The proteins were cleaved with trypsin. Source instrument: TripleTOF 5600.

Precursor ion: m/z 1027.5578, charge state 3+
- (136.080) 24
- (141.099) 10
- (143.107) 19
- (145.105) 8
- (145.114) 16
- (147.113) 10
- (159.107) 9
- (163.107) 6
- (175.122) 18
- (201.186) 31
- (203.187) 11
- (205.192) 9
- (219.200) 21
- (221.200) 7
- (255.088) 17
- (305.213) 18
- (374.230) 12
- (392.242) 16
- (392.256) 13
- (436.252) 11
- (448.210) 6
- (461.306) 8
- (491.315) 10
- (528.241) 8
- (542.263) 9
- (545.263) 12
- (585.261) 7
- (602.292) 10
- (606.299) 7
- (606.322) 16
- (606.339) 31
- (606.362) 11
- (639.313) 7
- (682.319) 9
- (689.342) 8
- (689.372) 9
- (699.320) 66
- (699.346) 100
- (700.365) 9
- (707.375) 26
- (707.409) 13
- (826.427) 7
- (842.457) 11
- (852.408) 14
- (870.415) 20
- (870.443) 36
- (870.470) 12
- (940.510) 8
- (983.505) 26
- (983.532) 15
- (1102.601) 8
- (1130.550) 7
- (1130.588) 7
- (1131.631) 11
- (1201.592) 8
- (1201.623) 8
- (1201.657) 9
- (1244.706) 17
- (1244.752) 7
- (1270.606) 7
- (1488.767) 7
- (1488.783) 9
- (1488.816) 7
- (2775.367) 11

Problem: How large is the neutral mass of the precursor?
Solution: The value is 3079.652 Da, the product of (m/z − 1.00728) and 3.

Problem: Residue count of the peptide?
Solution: 22 residues.

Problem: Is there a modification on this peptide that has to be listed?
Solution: Yes. What should be reported: an iTRAQ 8-plex tag on the N-terminus and an iTRAQ 8-plex tag on K15.

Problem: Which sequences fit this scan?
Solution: (itraq8)-SVDTYIFALYDEDLK(itraq8)PGPGSER (confidence 99%)

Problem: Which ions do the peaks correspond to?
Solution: 175.122 y1, 448.210 y4, 545.263 y5, 602.292 y6, 699.346 y7, 1131.631 y8, 1244.706 y9, 1488.783 y11, 392.242 b1, 491.315 b2, 606.339 b3, 707.375 b4, 870.443 b5, 983.532 b6, 1130.588 b7, 1201.657 b8, 528.241 y5-17, 585.261 y6-17, 682.319 y7-17, 689.372 b4-18, 1102.601 a7, 305.213 intact tag

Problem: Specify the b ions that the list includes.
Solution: b1, b2, b3, b4, b5, b6, b7 and b8.

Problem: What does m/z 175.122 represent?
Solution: The annotation at m/z 175.122 is y1, which stands for the last residue (R), charge 1+.

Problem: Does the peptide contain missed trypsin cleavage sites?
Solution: Zero.